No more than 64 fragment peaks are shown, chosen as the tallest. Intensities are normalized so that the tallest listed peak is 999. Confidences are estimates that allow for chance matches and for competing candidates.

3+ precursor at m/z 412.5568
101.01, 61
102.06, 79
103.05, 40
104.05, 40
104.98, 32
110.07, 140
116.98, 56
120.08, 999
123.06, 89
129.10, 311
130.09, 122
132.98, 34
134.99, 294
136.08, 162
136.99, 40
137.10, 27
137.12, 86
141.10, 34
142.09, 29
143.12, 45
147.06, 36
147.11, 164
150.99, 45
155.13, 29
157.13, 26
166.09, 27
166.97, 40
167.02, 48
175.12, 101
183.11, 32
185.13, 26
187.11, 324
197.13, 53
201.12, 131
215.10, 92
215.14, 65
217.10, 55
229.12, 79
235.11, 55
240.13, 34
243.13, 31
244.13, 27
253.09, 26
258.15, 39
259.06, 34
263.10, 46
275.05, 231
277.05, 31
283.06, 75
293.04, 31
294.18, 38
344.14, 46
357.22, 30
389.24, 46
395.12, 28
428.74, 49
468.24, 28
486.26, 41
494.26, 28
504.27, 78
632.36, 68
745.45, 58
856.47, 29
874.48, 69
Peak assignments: 147.11 -> y1 +K; 389.24 -> y3 +LE; 504.27 -> y4 +D; 632.36 -> y5 +K; 745.45 -> y6 +L; 874.48 -> y7 +Q(deam); 263.10 -> b2 +FD; 129.10 -> y1-18; 130.09 -> y1-17; 258.15 -> y2-18; 486.26 -> y4-18; 856.47 -> y7-18; 428.74 -> y7-18^2+; 235.11 -> a2; 344.14 -> internal DVQ(deam); 357.22 -> internal LKD; 102.06 -> imm(E); 120.08 -> imm(F)
Possible identities:
* FDVQ(deam)LKDLEK (almost certain)
Modified residues: deamidation on Q4
Calculated monoisotopic mass: 1234.6445 Da
Precursor error: +3.3 ppm
Backbone bonds with an ion: 7 of 9
Protein: Small ribosomal subunit protein uS8 (RPS15A, P62244)
Residues: 79-88
Residues the ladder does not order: F1-D2, L8-E9

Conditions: Sample origin: Homo sapiens. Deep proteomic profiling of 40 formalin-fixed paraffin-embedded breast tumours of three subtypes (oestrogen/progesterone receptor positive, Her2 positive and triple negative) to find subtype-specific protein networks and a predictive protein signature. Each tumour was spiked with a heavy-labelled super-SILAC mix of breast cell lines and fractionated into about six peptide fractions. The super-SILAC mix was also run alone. The sample: material: breast tumour tissue (FFPE) spiked with super-SILAC mix. Proteins were digested with trypsin. Which fragmentation method? HCD.